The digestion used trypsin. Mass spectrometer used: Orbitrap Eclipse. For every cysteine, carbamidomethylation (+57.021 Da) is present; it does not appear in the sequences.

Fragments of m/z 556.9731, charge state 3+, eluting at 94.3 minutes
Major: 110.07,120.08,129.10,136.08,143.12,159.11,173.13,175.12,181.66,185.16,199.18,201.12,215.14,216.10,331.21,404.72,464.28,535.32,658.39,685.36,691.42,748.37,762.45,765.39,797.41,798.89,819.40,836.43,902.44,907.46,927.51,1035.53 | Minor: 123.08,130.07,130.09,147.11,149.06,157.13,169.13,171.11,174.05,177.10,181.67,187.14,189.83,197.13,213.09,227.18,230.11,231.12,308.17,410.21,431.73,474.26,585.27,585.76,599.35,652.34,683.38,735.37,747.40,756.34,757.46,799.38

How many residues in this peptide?
17 amino acid residues.

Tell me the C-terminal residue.
K = lysine.

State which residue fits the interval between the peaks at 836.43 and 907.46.
The gap comes to 71.03. The residue that fits is alanine (A), residue mass 71.04.

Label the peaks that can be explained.
y7+ = 691.42, y5+ = 535.32, immonium F = 120.08, y1-H2O+ = 129.10, y8+ = 762.45, y4+ = 464.28, b11+ = 1035.53, b9+ = 907.46, b2+ = 216.10, b8+ = 836.43, b7-NH3+ = 748.37, b8-NH3+ = 819.40, immonium H = 110.07, b7+ = 765.39, y1+ = 147.11, b8-NH3++ = 410.21, int. IGH = 308.17, y1-NH3+ = 130.09

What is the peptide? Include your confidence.
TNIGHLEAAAGVAGFIK, 0.99

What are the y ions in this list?
y1, y4, y5, y7 and y8.

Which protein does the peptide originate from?
Phenolphthiocerol/phthiocerol polyketide synthase subunit D (ppsD, P9WQE3), residues 379 to 395.

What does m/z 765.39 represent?
m/z 765.39: b7+, the first 7 residues (TNIGHLE), charge 1+.

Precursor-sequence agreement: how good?
The mass error is -1.2 ppm, as the calculated m/z is 556.9738.